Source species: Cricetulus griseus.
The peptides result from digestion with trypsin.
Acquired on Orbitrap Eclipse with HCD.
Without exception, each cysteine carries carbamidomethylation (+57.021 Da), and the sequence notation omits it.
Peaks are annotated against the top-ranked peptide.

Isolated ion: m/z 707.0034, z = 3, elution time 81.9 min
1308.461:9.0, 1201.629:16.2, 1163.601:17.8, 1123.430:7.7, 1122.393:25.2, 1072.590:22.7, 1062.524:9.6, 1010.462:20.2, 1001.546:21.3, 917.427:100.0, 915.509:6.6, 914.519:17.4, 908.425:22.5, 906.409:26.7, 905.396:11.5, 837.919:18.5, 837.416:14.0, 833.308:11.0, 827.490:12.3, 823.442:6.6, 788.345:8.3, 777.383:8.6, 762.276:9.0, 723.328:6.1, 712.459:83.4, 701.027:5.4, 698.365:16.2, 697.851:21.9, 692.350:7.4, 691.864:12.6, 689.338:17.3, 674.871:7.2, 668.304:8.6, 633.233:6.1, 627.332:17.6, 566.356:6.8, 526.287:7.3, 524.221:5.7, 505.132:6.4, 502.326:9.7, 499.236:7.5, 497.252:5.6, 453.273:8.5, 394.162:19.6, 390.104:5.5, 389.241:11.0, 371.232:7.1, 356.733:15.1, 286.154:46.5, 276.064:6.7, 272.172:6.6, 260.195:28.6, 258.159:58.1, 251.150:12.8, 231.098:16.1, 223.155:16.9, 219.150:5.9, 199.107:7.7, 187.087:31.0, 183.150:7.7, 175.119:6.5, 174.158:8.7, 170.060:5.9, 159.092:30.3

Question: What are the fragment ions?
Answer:
m/z 917.427: y16²⁺
m/z 712.459: y6
m/z 258.159: a2
m/z 286.154: b2
m/z 159.092: imm W
m/z 260.195: y2
m/z 1072.590: y10
m/z 908.425: y16-H2O²⁺
m/z 1001.546: y9
m/z 1010.462: y17²⁺
m/z 837.919: y15²⁺ isotope
m/z 914.519: y8
m/z 1201.629: y11
m/z 356.733: y6²⁺
m/z 837.416: y15²⁺
m/z 827.490: y7
m/z 389.241: y3
m/z 502.326: y4
m/z 453.273: int PLLE
m/z 371.232: y3-H2O
m/z 566.356: int PLLEL
m/z 276.064: int CD
m/z 505.132: int CDND
m/z 524.221: b8²⁺
m/z 390.104: int CDN

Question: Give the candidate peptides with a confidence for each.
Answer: VWCDNDKEASSDPLLELK
Estimated confidence: confident